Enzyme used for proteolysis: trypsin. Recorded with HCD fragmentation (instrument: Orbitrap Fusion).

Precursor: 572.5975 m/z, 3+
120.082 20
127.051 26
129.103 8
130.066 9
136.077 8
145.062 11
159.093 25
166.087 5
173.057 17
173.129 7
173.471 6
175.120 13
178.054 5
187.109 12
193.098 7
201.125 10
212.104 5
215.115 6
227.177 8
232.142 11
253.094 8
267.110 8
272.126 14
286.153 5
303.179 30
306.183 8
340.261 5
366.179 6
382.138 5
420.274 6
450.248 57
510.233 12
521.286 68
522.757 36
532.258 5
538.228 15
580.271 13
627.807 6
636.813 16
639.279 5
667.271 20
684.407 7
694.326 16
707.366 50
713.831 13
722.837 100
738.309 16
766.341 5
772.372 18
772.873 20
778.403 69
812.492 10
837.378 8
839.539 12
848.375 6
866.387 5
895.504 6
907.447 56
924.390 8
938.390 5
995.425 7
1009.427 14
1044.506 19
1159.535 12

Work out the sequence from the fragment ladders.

The precursor at m/z 572.5975, charge 3+, has a neutral mass of 1714.771 Da.

y ions, from the C-terminus, starting at water plus a proton (19.018):
y1 175.120: +156.102 = R
y2 232.142: +57.022 = G
y3 303.179: +71.037 = A
y4 450.248: +147.069 = F
y5 521.286: +71.038 = A
y6 707.366: +186.080 = W
y7 778.403: +71.037 = A
y8 907.447: +129.044 = E
y9 1044.506: +137.059 = H
y10 1159.535: +115.029 = D
Last y ion to whole peptide (MH+): 556.24 = a stretch of undetermined residues

From the N-terminus, the b series, with one proton (1.007) as its origin:
b2 173.057: +172.050 = a gap that could be D + G
b3 272.126: +99.069 = V
b(n) 938.390: +666.264 = a stretch of undetermined residues
b(n) 1009.427: +71.037 = A

Given the precursor mass, the b ion at 272.126 and the y ion at 1159.535 break bonds that are 285.12 apart: a gap that could be E + R

That gives [gap 172.050]V[gap 285.12]DHEAWAFAGR; these steps do not settle the rest.

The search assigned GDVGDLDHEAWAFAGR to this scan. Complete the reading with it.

- GD: calculated 172.048, observed 172.050
- GDL: calculated 285.132, observed 285.12
Calculated mass 1714.770 Da; observed 1714.771 Da.

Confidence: 0.99
Annotation:
m/z 175.120: y1
m/z 232.142: y2
m/z 303.179: y3
m/z 450.248: y4
m/z 521.286: y5
m/z 707.366: y6
m/z 778.403: y7
m/z 907.447: y8
m/z 1044.506: y9
m/z 522.757: y9^2+
m/z 1159.535: y10
m/z 580.271: y10^2+
m/z 636.813: y11^2+
m/z 694.326: y12^2+
m/z 722.837: y13^2+
m/z 772.372: y14^2+
m/z 173.057: b2
m/z 272.126: b3
m/z 938.390: b9
m/z 1009.427: b10
m/z 215.115: y2-NH3
m/z 286.153: y3-NH3
m/z 627.807: y11-H2O^2+
m/z 713.831: y13-H2O^2+
m/z 145.062: a2
m/z 253.094: internal-DH
m/z 267.110: internal-HE
m/z 366.179: internal-LDH
m/z 382.138: internal-DHE
m/z 120.082: F immonium
m/z 159.093: W immonium
m/z 772.873: y14^2+ isotope